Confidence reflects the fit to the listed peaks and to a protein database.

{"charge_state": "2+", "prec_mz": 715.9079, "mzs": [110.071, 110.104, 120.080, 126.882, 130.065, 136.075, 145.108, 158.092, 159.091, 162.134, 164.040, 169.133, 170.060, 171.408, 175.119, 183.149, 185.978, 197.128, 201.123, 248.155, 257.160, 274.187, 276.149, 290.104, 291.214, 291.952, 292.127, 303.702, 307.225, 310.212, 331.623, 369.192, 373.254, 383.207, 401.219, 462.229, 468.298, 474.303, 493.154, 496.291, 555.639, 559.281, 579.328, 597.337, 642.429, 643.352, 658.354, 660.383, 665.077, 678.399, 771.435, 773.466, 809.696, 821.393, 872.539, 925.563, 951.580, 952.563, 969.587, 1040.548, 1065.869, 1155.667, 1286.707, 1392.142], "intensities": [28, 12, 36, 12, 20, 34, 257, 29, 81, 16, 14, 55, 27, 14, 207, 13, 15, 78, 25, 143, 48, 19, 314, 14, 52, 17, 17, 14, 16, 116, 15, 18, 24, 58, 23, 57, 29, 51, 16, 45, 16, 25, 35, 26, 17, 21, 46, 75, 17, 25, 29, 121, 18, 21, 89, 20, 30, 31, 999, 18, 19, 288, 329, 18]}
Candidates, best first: {"[+144.1021]-MWPVLWTVVR": "very strong"}
PTMs: an iTRAQ 4-plex tag on the N-terminus | Theoretical neutral mass: 1429.8026 Da | Precursor error: -0.9 ppm | Cleavages seen: 9 of 9
Fragment matches:
175.119 → y1
274.187 → y2
373.254 → y3
474.303 → y4
660.383 → y5
773.466 → y6
872.539 → y7
969.587 → y8
1155.667 → y9
276.149 → b1
462.229 → b2
559.281 → b3
658.354 → b4
771.435 → b5
158.092 → y1-NH3
257.160 → y2-NH3
643.352 → y5-NH3
951.580 → y8-H2O
952.563 → y8-NH3
1040.548 → b7-H2O
248.155 → a1
169.133 → internal PV-CO
197.128 → internal PV
201.123 → internal TV
310.212 → internal PVL
383.207 → internal WPV
401.219 → internal LWT
496.291 → internal WPVL
597.337 → internal PVLWT
159.091 → imm W
145.108 → intact tag

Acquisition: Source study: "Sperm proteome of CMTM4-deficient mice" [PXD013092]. The sample analysed here came from Mus musculus. Proteolysis: trypsin. Spectra from Q Exactive.